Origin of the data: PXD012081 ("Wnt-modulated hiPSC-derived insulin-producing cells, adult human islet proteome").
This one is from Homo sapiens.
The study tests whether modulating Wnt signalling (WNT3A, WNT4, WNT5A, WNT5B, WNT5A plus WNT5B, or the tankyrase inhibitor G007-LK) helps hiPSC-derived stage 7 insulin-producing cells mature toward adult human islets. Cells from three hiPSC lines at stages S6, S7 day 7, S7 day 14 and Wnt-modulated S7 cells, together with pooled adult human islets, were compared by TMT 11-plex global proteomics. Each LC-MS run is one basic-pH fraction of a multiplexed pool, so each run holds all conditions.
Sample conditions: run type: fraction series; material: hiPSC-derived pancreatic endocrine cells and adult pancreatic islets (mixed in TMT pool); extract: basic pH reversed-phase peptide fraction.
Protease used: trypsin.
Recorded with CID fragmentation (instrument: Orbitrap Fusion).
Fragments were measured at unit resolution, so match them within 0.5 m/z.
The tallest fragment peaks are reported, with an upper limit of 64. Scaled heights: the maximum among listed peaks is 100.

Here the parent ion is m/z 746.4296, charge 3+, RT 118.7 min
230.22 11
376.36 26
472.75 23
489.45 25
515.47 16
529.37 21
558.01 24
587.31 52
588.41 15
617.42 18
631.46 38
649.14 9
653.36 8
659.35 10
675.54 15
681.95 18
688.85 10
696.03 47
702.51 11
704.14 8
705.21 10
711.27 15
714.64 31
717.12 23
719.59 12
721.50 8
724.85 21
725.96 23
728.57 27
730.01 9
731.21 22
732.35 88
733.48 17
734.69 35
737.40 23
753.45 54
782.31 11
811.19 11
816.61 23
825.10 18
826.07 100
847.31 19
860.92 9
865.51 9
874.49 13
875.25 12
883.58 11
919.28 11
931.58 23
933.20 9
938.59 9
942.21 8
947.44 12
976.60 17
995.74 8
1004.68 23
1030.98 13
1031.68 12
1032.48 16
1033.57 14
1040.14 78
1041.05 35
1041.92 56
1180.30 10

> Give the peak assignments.
376.36  y1
489.45  y2
675.54  y4
732.35  y5
976.60  y7
883.58  y12++
587.31  b3
529.37  b5++
558.01  b6++
631.46  b7++
696.03  b8++
753.45  b9++
782.31  b10++
931.58  b13++
816.61  b11-H2O++
733.48  y5 isotope

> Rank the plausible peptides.
* (tmt)-NQDK(tmt)LGFEDGSVLK(tmt): 99%

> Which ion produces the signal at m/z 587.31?
m/z 587.31 is due to b3, that is, the first 3 residues (NQD), charge 1+.